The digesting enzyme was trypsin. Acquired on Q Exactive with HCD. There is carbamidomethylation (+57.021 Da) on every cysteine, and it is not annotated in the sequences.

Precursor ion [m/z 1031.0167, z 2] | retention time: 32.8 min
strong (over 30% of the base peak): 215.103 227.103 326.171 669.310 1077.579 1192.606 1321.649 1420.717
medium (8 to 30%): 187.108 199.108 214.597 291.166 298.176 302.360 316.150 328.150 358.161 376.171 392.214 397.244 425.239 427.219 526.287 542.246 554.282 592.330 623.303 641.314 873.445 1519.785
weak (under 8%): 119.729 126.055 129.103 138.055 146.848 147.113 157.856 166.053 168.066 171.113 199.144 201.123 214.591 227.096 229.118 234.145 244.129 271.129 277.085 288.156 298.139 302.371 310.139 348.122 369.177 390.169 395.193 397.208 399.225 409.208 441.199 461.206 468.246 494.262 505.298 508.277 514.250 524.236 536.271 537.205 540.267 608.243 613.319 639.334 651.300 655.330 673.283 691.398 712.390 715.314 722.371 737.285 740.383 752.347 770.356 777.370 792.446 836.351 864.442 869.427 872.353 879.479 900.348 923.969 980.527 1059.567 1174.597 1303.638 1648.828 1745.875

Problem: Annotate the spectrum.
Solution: 129.103 [y1-H2O]; 147.113 [y1]; 171.113 [int. TP-CO]; 187.108 [a2]; 199.108 [int. TP]; 199.144 [int. VV]; 201.123 [int. VT]; 215.103 [b2]; 227.103 [int. PE]; 229.118 [int. EV]; 234.145 [y2]; 288.156 [a3]; 291.166 [y3]; 298.139 [b3-H2O]; 298.176 [int. VTP]; 310.139 [int. TPE-H2O]; 316.150 [b3]; 326.171 [int. PEV]; 328.150 [int. TPE]; 392.214 [y4]; 395.193 [b4-H2O]; 425.239 [int. PEVV]; 427.219 [int. VTPE]; 441.199 [int. VEN(+0.98)P]; 505.298 [y5]; 514.250 [a5]; 524.236 [b5-H2O]; 542.246 [b5]; 554.282 [int. PEVVE]; 592.330 [y6]; 613.319 [a6]; 623.303 [b6-H2O]; 641.314 [b6]; 669.310 [int. PEVVEN(+0.98)]; 691.398 [y7]; 712.390 [a7]; 722.371 [b7-H2O]; 740.383 [b7]; 792.446 [y8]; 864.442 [y17-H2O++]; 869.427 [b8]; 873.445 [y17++]; 879.479 [y9]; 923.969 [y18++]; 980.527 [y10]; 1059.567 [y11-H2O]; 1077.579 [y11]; 1174.597 [y12-H2O]; 1192.606 [y12]; 1303.638 [y13-H2O]; 1321.649 [y13]; 1420.717 [y14]; 1519.785 [y15]; 1648.828 [y16]; 1745.875 [y17]

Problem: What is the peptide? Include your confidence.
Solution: DVTPEVVEN(+0.98)PTSTVSLTGSK
Conf.: 0.99